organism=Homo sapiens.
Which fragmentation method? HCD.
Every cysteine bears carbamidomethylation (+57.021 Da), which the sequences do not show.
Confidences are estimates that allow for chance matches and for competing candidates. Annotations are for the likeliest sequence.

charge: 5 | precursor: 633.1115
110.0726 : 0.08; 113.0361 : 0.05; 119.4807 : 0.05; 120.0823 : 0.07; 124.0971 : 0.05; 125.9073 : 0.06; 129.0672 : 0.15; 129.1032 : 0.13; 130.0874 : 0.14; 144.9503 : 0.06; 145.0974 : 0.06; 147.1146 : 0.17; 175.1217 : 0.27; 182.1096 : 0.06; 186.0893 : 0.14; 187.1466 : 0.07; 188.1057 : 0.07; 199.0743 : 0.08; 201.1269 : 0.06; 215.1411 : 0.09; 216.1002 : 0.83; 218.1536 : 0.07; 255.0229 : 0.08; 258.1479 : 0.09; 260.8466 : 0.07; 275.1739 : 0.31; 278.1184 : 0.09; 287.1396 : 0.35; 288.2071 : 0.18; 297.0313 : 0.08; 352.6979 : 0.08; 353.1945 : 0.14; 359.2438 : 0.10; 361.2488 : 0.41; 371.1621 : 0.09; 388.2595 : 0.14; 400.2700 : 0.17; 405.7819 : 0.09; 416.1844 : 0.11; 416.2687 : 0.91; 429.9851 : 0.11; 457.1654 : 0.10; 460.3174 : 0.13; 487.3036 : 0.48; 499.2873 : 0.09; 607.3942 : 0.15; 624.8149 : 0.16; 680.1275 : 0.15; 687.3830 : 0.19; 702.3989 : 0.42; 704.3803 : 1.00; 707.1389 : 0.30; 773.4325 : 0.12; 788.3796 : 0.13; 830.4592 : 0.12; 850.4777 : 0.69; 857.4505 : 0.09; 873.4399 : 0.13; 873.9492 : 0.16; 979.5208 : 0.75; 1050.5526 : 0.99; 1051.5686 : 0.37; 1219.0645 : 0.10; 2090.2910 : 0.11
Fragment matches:
- 147.1146: y1 +K
- 361.2488: y3 +TI
- 460.3174: y4 +V
- 607.3942: y5 +F
- 850.4777: y7 +NE
- 979.5208: y8 +E
- 1050.5526: y9 +A
- 129.1032: y1-H2O
- 130.0874: y1-NH3
- 624.8149: y11-NH3++
- 287.1396: internal TNA
- 416.1844: internal TNAE
- 120.0823: imm(F)
Possible peptides:
  [Carbamyl]-EDYRNKYEDEINKRTNAENEFVTIK	favoured, 80%
  EDYRNKYEDEINK[Carbamyl]RTNAENEFVTIK	outside chance, 10%
The site of the modification is ambiguous.
Observed mass: 3160.521 Da